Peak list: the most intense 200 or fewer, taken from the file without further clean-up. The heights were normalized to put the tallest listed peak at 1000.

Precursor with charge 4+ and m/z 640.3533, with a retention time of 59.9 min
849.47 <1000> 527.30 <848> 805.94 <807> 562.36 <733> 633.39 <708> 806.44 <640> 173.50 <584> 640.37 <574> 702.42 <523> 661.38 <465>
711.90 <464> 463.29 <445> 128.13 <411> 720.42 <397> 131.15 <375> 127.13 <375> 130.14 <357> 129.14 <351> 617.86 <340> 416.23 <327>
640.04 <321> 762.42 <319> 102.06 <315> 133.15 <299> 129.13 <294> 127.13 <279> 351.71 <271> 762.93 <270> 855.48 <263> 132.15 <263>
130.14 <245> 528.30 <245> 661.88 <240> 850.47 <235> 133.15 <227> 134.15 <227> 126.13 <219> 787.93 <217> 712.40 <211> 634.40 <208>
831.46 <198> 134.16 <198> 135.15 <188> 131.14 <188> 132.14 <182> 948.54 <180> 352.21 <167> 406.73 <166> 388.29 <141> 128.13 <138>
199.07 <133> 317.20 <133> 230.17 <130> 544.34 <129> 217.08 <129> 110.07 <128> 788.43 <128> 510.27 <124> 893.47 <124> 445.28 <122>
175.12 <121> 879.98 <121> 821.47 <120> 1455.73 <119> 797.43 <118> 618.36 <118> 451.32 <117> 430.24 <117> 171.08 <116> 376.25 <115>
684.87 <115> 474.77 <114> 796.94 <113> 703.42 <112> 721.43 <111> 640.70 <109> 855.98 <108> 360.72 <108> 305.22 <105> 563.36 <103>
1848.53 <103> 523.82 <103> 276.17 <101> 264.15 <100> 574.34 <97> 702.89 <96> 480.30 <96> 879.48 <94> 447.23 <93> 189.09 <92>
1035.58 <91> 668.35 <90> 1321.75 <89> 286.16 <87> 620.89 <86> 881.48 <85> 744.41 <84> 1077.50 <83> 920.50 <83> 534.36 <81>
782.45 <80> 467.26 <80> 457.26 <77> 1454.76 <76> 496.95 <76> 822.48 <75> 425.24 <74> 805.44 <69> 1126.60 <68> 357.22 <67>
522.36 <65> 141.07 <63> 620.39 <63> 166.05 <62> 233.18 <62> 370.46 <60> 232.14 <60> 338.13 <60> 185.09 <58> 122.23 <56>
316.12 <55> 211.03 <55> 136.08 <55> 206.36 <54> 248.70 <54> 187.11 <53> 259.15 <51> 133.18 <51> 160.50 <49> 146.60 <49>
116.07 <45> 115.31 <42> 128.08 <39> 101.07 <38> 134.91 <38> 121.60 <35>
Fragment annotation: y1+ +R = 175.12, y2+ +G = 232.14, y4+ +PT = 430.24, y5+ +P = 527.30, y5++ = 264.15, y6++ +K[TMTpro] = 480.30, y7++ +S = 523.82, y8++ +T = 574.34, y9++ +S = 617.86, y10+ +S = 1321.75, y10++ = 661.38, y11++ +T = 711.90, y12++ +T = 762.42, y13++ +S = 805.94, y14++ +V = 855.48, b1+ +[TMTpro]-A = 376.25, b2+ +S = 463.29, b3+ +V = 562.36, b4+ +A = 633.39, b5+ +S = 720.42, b6+ +E = 849.47, b7+ +V = 948.54, b8+ +S = 1035.58, y5-NH3+ = 510.27, y11-H2O++ = 702.89, y13-H2O++ = 796.94, b2-H2O+ = 445.28, b3-H2O+ = 544.34, b5-H2O+ = 702.42, b6-H2O+ = 831.46, a3+ = 534.36, a6+ = 821.47, internal ST-H2O = 171.08, internal SV = 187.11, internal ST = 189.09, internal SE-H2O = 199.07, internal SE = 217.08, imm(E) = 102.06, whole tag = 305.22, tag reporter = 126.13, tag reporter = 127.13, tag reporter = 127.13, tag reporter = 128.13, tag reporter = 128.13, tag reporter = 129.13, tag reporter = 129.14, tag reporter = 130.14, tag reporter = 130.14, tag reporter = 131.14, tag reporter = 131.15, tag reporter = 132.14, tag reporter = 132.15, tag reporter = 133.15, tag reporter = 133.15, tag reporter = 134.15, tag reporter = 134.16, tag reporter = 135.15, y5+ isotope = 528.30, b3+ isotope = 563.36, y9++ isotope = 618.36, b4+ isotope = 634.40, y10++ isotope = 661.88, b5-H2O+ isotope = 703.42, y11++ isotope = 712.40, b5+ isotope = 721.43, y12++ isotope = 762.93, y13++ isotope = 806.44, a6+ isotope = 822.48, b6+ isotope = 850.47, y14++ isotope = 855.98
Possible sequences:
* [TMTpro]-ASVASEVSTTSSTSK[TMTpro]PPTGR, probability 99%
Modified residues: a TMTpro tag on the N-terminus and a TMTpro tag on K15
Formula: C95[13C]14H186N26[15N]4O39
Theoretical neutral mass: 2557.3845 Da
Precursor error: -0.1 ppm
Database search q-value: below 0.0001
Protein: Centrosomal protein of 170 kDa (Cep170, Q6A065)
Organism: Mus musculus
Neutral mass: 2557.384 Da
Residues the ladder does not order: P17-T18

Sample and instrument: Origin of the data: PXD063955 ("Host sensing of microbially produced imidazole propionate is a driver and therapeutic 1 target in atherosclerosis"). The sample was prepared from Mus musculus. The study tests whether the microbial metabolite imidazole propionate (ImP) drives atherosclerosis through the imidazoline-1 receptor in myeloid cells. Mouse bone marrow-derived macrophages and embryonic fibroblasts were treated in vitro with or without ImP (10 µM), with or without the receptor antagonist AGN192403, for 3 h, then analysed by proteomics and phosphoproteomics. The protease used was trypsin. MS/MS on Orbitrap Fusion, fragmentation by HCD.